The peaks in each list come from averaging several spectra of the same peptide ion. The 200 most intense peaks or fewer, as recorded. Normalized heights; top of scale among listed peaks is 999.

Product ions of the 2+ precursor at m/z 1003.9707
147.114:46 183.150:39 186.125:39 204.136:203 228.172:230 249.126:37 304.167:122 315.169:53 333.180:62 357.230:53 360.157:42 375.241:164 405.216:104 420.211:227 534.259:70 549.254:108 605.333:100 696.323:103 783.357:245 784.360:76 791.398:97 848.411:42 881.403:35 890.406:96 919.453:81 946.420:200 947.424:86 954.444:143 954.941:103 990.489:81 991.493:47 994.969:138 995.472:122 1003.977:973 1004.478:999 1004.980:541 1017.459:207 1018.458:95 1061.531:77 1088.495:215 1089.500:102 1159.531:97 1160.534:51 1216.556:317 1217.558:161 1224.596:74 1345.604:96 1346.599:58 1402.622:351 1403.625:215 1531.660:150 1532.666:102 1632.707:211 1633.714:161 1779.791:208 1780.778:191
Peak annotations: 1004.478 precursor++ isotope, 1003.977 precursor++, 1004.980 precursor++ 2nd isotope, 1402.622 y(14), 1216.556 y(12), 783.357 y(7), 228.172 b(2), 420.211 y(4), 1088.495 y(10), 1403.625 y(14) isotope, 1632.707 y(16), 1779.791 y(17), 1017.459 y(9), 204.136 y(2), 946.420 y(8), 1780.778 y(17) isotope, 375.241 b(3), 1217.558 y(12) isotope, 1633.714 y(16) isotope, 1531.660 y(15), 954.444 y(18)++, 994.969 precursor-H2O++, 995.472 precursor-H2O++ isotope, 549.254 y(5), 954.941 y(18)++ isotope, 696.323 y(6), 1089.500 y(10) isotope, 1532.666 y(15) isotope, 605.333 b(5), 1159.531 y(11), 791.398 b(7), 1345.604 y(13), 1018.458 y(9) isotope, 947.424 y(8) isotope, 919.453 b(9), 990.489 b(10), 1061.531 b(11), 784.360 y(7) isotope, 1224.596 b(12), 333.180 y(3), 1346.599 y(13) isotope, 357.230 b(3)-H2O, 315.169 y(3)-H2O, 1160.534 y(11) isotope, 991.493 b(10) isotope, 147.114 y(1), 186.125 y(2)-H2O, 249.126 internal FT
Leading candidate: VKFTEGEGAAAYSFESEGK (confidence 99%)
Molecular formula: C89H131N21O32
Theoretical neutral mass: 2005.9269 Da
Share of listed intensity explained: 94%
Backbone bonds with an ion: 18 of 18
Stretches of unproven order: none

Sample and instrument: Biological source: Escherichia coli. Fragmentation = HCD.